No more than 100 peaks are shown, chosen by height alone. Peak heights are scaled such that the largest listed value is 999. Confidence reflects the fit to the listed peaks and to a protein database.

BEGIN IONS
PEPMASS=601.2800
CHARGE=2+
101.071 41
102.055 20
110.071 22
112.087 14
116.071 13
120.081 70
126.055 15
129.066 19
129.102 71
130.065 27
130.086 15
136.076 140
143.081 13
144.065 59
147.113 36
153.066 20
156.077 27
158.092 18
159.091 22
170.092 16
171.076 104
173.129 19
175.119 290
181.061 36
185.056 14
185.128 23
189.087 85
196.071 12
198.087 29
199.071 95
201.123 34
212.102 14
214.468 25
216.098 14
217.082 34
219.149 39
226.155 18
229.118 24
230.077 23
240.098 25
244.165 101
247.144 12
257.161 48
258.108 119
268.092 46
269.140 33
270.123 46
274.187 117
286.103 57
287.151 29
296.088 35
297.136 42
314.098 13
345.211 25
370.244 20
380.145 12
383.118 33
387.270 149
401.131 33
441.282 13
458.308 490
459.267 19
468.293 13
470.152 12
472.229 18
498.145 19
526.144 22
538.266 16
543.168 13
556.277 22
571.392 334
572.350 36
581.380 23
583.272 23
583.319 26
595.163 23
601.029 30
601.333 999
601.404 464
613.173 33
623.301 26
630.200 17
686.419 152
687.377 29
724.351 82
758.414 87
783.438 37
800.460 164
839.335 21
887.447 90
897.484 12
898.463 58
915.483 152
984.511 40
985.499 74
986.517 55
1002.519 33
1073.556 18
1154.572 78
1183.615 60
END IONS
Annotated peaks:
147.113	y1 +K
244.165	y2 +P
345.211	y3 +T
623.301	y5 +YD
724.351	y6 +T
129.102	y1-H2O
130.086	y1-NH3
226.155	y2-H2O
297.136	b2-H2O
839.335	b6-H2O
101.071	a1
287.151	a2
136.076	imm(Y)
159.091	imm(W)
Putative IDs:
1. QWYTYDTPK - 90%
Formula: C57H76N12O17
Share of listed intensity explained: 10%
Bonds covered: 5 of 8
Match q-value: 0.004
Residues the ladder does not order: Q1-Y3, Y5-D6

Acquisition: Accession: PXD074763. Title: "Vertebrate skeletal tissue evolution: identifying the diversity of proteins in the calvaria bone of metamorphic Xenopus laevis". Material from Xenopus laevis was analysed. Sample details: material: calvaria bone (frontoparietal); time: stage NF60 (metamorphic tadpole). Digestion protease: trypsin. Spectra were acquired on Q Exactive HF-X. Processing: isotope clusters collapsed and converted to charge 1; other peaks left as measured.